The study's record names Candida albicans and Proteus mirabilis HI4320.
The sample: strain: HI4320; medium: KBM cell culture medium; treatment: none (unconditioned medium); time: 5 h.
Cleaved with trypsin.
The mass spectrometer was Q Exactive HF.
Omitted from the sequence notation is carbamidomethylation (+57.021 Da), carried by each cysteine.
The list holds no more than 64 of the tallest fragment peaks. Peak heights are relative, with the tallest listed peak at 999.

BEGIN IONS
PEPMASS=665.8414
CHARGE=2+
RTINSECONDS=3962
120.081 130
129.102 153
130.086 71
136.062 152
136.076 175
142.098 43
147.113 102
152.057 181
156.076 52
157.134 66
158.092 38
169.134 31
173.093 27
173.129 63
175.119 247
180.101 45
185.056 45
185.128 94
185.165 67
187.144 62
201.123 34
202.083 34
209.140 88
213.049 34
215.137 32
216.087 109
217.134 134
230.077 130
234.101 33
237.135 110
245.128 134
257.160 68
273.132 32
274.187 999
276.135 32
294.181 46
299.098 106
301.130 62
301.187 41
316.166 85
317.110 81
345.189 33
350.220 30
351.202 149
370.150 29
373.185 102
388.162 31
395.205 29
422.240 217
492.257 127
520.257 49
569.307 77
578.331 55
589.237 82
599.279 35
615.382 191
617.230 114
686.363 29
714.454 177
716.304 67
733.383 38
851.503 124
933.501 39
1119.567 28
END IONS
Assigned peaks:
175.119	y1 +R
274.187	y2 +V
615.382	y5 +ILD
714.454	y6 +V
851.503	y7 +H
230.077	b2 +DN
317.110	b3 +S
617.230	b5 +YH
716.304	b6 +V
158.092	y1-NH3
257.160	y2-NH3
213.049	b2-NH3
299.098	b3-H2O
202.083	a2
589.237	a5
209.140	internal HV-CO
237.135	internal HV
273.132	internal YH-CO
301.130	internal YH
350.220	internal HVI
370.150	internal SYH-H2O
388.162	internal SYH
136.076	immonium Y
Assignment: DNSYHVILDVR 99%
Molecular formula: C58H91N17O19
Calculated mass: 1329.6677 Da
Backbone bonds with an ion: 7 of 10
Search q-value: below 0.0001
Protein match: Exported protein (PMI1603, B4EYB7)
Protein positions: 96-106
Taxon: Proteus mirabilis
Precursor neutral mass: 1329.668 Da
Order taken from the database: D1-N2, I7-D9